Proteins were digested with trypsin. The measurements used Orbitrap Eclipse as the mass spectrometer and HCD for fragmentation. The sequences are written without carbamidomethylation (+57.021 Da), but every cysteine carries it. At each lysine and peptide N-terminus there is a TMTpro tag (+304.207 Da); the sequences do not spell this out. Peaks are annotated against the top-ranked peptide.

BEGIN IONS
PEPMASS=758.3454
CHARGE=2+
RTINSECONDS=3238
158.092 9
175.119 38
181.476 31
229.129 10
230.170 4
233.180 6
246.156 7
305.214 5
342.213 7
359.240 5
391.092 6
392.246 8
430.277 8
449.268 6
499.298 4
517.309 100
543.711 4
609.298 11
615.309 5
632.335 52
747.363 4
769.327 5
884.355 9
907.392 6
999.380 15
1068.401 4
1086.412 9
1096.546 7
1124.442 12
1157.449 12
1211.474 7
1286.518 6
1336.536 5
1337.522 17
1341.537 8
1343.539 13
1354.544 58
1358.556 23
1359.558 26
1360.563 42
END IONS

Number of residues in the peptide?
Residue count: 11.

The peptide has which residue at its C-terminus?
Arginine (R).

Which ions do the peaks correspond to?
y1 +R at 175.119 | y2 +A at 246.156 | y3 +L at 359.240 | y4 +A at 430.277 | y5 +S at 517.309 | y6 +D at 632.335 | y7 +D at 747.363 | y8 +C at 907.392 | y10 +GC at 1124.442 | b1 +S at 392.246 | b2 +G at 449.268 | b3 +C at 609.298 | b4 +C at 769.327 | b5 +D at 884.355 | b6 +D at 999.380 | b7 +S at 1086.412 | b8 +A at 1157.449 | y1-NH3 at 158.092 | y2-NH3 at 229.129 | y3-NH3 at 342.213 | y5-H2O at 499.298 | y6-NH3 at 615.309 | b7-H2O at 1068.401 | internal CDD at 391.092 | cleaved tag at 305.214

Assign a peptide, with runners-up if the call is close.
SGCCDDSALAR
Conf.: very high

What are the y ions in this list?
y1, y2, y3, y4, y5, y6, y7, y8 and y10.

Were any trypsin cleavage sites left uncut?
None present.